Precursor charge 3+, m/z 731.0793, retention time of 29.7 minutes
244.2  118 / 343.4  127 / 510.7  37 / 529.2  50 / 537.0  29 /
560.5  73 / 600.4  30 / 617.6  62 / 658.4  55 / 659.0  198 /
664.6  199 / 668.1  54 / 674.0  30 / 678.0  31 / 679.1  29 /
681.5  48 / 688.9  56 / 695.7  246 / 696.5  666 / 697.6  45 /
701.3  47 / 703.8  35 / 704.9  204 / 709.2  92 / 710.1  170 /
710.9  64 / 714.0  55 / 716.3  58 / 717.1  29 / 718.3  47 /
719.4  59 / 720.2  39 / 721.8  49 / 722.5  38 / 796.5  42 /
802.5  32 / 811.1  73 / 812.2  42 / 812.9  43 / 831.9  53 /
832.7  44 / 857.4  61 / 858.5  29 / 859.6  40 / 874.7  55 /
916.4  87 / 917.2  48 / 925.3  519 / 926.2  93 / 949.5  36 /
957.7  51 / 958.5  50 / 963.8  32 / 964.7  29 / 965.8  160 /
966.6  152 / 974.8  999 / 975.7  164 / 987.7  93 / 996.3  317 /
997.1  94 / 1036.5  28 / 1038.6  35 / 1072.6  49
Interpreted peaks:
y2: 244.2
y3: 343.4
y4: 529.2
y5: 600.4
y7: 857.4
y9: 1072.6
y15^2+: 812.9
y18^2+: 996.3
b9: 963.8
b11^2+: 560.5
b12^2+: 617.6
b13^2+: 668.1
b15^2+: 796.5
b17^2+: 925.3
b18^2+: 974.8
b18-H2O^2+: 965.8
y7 M+1: 858.5
Leading candidate: VTPLRPSLVGVNTQEAWVPK [99%]
Error: -0.0 ppm
Bonds covered: 10 of 19
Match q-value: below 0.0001
Taxon: Eubacterium limosum
Observed mass: 2190.216 Da

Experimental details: Species of origin: Eubacterium limosum. Experimental condition: strain: ATCC 8486; material: cells; medium: defined medium with 50 mM proline betaine; treatment: growth substrate proline betaine. Cleavage enzyme: trypsin. Analysis was carried out on Orbitrap Fusion. Expect fragment mass errors of up to 0.5 m/z.